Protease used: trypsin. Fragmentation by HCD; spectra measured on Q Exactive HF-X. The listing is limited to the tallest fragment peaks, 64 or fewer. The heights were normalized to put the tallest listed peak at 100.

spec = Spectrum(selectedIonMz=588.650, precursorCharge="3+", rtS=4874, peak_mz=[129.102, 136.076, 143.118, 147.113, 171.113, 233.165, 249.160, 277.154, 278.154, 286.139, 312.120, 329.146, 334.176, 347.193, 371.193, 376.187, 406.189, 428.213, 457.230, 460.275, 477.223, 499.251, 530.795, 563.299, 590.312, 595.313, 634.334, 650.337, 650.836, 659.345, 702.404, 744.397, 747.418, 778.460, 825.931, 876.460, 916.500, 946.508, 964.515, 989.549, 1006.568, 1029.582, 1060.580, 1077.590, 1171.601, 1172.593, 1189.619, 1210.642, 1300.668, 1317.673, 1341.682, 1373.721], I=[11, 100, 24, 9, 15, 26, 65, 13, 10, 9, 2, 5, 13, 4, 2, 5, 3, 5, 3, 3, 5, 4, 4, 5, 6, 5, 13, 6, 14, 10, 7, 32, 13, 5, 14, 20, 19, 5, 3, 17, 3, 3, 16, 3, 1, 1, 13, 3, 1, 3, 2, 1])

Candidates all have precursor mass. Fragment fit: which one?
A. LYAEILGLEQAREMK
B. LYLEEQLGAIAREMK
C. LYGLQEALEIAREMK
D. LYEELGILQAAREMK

The answer is C. Tally of matched b and y ions: 8 for A, 8 for B, 17 for C and 8 for D.

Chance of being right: 0.99
Explained peaks: 136.076 immonium Y, 249.160 a2, 744.397 y13^2+, 143.118 int. GL-CO, 876.460 y7, 989.549 y8, 1060.580 y9, 171.113 int. GL, 825.931 y14^2+, 650.836 y11-NH3^2+, 634.334 y5, 334.176 b3, 1189.619 y10, 277.154 b2, 747.418 y6, 129.102 y1-H2O, 659.345 y11^2+, 278.154 y2, 147.113 y1, 650.337 y11-H2O^2+, 563.299 y4, 595.313 y10^2+, 329.146 int. QEA, 428.213 int. GLQE, 530.795 y9^2+, 1317.673 y11, 371.193 int. LQE, 1172.593 y10-NH3, 1300.668 y11-NH3